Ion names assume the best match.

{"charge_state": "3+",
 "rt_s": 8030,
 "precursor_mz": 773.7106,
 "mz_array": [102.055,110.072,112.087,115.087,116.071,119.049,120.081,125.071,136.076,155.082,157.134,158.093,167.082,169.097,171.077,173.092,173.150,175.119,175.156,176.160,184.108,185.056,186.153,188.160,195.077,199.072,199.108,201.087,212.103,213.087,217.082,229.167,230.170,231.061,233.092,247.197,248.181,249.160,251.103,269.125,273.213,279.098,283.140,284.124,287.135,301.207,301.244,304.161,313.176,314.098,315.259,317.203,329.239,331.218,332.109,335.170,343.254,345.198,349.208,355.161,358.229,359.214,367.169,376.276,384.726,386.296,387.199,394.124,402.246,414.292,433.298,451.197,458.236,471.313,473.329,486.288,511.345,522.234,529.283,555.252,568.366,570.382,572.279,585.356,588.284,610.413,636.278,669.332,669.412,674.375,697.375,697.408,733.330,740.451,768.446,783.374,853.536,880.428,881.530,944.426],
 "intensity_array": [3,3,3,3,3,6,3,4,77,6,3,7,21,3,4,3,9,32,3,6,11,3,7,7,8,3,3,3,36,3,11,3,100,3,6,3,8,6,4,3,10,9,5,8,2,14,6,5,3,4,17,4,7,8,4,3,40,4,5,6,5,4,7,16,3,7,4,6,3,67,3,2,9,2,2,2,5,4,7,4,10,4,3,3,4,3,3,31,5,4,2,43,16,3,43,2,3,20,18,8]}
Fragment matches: 175.119 is y1 +R; 304.161 is y2 +E; 451.197 is y3 +M[Oxidation]; 522.234 is y4 +A; 636.278 is y5 +N; 733.330 is y6 +P; 367.169 is y6++; 944.426 is y8 +PN; 343.254 is b1 +[TMT6plex]-L; 414.292 is b2 +A; 511.345 is b3 +P; 568.366 is b4 +G; 697.408 is b5 +E; 768.446 is b6 +A; 881.530 is b7 +L; 158.093 is y1-NH3; 287.135 is y2-NH3; 387.199 is y3-CH4SO; 458.236 is y4-CH4SO; 572.279 is y5-CH4SO; 669.332 is y6-CH4SO; 335.170 is y6-CH4SO++; 783.374 is y7-CH4SO; 880.428 is y8-CH4SO; 315.259 is a1; 386.296 is a2; 669.412 is a5; 740.451 is a6; 853.536 is a7; 155.082 is int(PG); 169.097 is int(AP); 173.092 is int(EA-CO); 184.108 is int(PN-CO); 199.072 is int(DT-H2O); 199.108 is int(TP); 201.087 is int(EA); 212.103 is int(PN); 217.082 is int(DT); 231.061 is int(DD); 251.103 is int(YD-CO); 279.098 is int(YD); 283.140 is int(PNA); 284.124 is int(PGE); 314.098 is int(DDT-H2O); 332.109 is int(DDT); 355.161 is int(APGE); 394.124 is int(YDD); 102.055 is imm E; 112.087 is imm R-NH3; 136.076 is imm Y; 230.170 is tag ion
Rank 1: [TMT6plex]-LAPGEALYDDTPNPNAM[Oxidation]ER, confident
Modified residues: a TMT 6/10/11-plex tag on the N-terminus and oxidation on M17 | Molecular formula: C96[13C]4H156N25[15N]O35S | Calculated monoisotopic mass: 2318.1052 Da | Cleavages seen: 14 of 18 | Species: Emiliania huxleyi | Observed mass: 2318.110 Da

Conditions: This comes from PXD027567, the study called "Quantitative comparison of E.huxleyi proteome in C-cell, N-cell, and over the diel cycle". This sample is of Emiliania huxleyi origin. Cells sonicated in SDS buffer, FASP/on-filter tryptic digest, TMT labelling, C18 desalting; nanoLC (EASY-nLC 1000, C18, 4 h gradient) on Q Exactive HF. Enzymatic digestion was performed using trypsin. The fragmentation method was HCD, and the measurements were made on Q Exactive HF.